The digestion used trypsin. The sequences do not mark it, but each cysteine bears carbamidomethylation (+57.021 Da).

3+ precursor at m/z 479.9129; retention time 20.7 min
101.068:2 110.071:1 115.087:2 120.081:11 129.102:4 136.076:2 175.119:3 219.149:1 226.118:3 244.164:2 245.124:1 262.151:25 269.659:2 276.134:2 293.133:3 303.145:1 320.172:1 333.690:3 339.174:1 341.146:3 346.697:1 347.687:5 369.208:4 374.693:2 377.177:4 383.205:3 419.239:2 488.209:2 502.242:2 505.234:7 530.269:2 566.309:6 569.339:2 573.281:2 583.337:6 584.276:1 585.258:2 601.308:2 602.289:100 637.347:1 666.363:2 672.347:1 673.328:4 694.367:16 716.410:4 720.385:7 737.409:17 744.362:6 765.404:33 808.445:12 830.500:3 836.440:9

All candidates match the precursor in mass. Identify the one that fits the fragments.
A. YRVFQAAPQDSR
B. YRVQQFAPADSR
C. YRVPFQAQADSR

Candidate A.

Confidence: almost certain
Peak assignments: imm F (120.081), imm Y (136.076), y1 (175.119), internal PQ (226.118), y2-NH3 (245.124), y2 (262.151), internal FQ (276.134), y5-NH3^2+ (293.133), b2-NH3 (303.145), b2 (320.172), b5-NH3^2+ (339.174), internal PQD (341.146), b5^2+ (347.687), b6-NH3^2+ (374.693), y3 (377.177), b6^2+ (383.205), b3 (419.239), y4-NH3 (488.209), y4 (505.234), b4 (566.309), y5-H2O (584.276), y5-NH3 (585.258), y5 (602.289), y6 (673.328), b5 (694.367), a6 (737.409), y7 (744.362), b6 (765.404), a7 (808.445), b7 (836.440)